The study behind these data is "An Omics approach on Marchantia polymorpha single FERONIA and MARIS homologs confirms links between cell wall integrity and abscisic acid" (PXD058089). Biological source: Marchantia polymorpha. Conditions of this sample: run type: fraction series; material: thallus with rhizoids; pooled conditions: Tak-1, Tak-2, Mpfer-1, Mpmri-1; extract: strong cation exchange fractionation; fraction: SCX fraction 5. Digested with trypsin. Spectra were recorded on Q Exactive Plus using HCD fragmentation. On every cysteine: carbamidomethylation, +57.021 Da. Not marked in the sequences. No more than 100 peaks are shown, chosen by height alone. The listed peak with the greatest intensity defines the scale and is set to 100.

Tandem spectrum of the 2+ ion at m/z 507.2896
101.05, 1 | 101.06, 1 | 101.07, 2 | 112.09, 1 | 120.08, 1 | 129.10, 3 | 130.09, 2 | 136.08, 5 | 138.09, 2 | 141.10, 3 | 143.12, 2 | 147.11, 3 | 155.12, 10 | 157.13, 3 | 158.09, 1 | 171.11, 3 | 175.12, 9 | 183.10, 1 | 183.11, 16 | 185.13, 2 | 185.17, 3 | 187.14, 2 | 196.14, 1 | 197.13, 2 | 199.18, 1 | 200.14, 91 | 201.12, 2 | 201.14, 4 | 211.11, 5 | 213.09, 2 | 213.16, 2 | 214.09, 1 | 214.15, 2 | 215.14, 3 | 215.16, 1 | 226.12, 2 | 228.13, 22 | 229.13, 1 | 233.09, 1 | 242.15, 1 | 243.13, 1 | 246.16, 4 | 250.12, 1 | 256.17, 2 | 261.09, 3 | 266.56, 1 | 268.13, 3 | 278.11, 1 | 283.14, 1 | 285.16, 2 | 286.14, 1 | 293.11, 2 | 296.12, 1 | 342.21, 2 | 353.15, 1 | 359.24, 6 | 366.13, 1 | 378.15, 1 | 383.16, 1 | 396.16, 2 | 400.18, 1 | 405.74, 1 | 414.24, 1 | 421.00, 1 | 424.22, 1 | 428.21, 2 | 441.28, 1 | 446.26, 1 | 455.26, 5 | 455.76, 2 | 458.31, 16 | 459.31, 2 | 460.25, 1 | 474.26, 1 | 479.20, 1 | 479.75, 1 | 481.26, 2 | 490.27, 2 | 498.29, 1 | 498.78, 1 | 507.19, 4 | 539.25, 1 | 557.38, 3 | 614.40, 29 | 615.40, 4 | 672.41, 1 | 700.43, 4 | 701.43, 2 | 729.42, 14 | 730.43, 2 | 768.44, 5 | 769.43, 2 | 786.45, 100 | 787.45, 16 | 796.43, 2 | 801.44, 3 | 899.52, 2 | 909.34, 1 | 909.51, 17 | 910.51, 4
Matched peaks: y1 +R 175.12; y2 +A 246.16; y3 +L 359.24; y4 +V 458.31; y5 +V 557.38; y6 +G 614.40; y7 +D 729.42; y8 +G 786.45; y9 +L 899.52; b2 +NL 228.13; b3 +G 285.16; b4 +D 400.18; y1-NH3 158.09; y3-NH3 342.21; y4-NH3 441.28; b2-NH3 211.11; b3-NH3 268.13; b4-NH3 383.16; b6-NH3 539.25; a2 200.14; prec-H2O++ 498.29; prec-NH3++ 498.78; internal LG-CO 143.12; internal LA-CO 157.13; internal LG 171.11; internal LA 185.13; internal VL-CO 185.17; internal VL 213.16; internal GVV 256.17; internal LGD 286.14; imm(R-NH3) 112.09; a2 isotope 201.14; y4 isotope 459.31; y6 isotope 615.40; y7 isotope 730.43; y8 isotope 787.45
Peptide call: NLGDGVVLAR (confident, 99%)
Mods: none | Chemical formula: C43H76N14O14 | Intensity explained: 70% | Bonds covered: 9 of 9 | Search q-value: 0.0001 | Neutral mass: 1012.565 Da | Order taken from the database: none